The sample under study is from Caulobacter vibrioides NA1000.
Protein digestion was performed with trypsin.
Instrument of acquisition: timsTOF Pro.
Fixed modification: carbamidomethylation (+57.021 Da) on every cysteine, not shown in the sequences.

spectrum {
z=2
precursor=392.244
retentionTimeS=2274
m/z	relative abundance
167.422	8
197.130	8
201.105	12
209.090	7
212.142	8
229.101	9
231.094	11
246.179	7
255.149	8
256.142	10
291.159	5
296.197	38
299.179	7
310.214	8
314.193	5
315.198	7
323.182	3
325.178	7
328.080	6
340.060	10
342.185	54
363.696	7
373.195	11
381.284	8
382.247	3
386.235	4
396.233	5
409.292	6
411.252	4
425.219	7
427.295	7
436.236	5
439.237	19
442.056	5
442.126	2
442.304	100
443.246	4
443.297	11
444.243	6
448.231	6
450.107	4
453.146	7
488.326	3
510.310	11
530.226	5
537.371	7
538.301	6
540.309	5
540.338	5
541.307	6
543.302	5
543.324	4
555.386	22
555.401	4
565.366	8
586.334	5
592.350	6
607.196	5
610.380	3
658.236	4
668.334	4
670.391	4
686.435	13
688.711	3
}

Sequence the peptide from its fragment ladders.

The precursor at m/z 392.244, charge 2+, has a neutral mass of 782.473 Da.

The y series is read from the C-terminus and starts from water plus a proton (19.018):
y2 246.179: +227.161 = perhaps K + V (order unknown)
y4 442.304: +196.125 = perhaps P + V (order unknown)
y5 555.386: +113.082 = L/I
y6 686.435: +131.049 = M
Intact peptide (MH+) less the final y ion: 97.05 = P

The b series is read from the N-terminus and starts from a proton (1.007):
b2 229.101: +228.094 = perhaps D + L/I, or E + V, or M + P, or N + N (order unknown)
b3 342.185: +113.084 = L/I
b4 439.237: +97.052 = P
b5 538.301: +99.064 = V
From the last b ion to the whole peptide (MH+, less water): 227.17 = perhaps K + V (order unknown)

So far the sequence reads PMLPV(227.161 Da), with masses in place of the unread parts. Any L could be I.

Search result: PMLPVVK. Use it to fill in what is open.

227.161 = VK (calculated 227.163)
Peptide mass: 782.472 Da (calculated).

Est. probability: 90%
Explained peaks: 197.130 internal-PV, 201.105 a2, 229.101 b2, 246.179 y2, 296.197 internal-PVV, 310.214 internal-LPV, 314.193 a3, 342.185 b3, 439.237 b4, 442.304 y4, 510.310 a5, 538.301 b5, 555.386 y5, 686.435 y6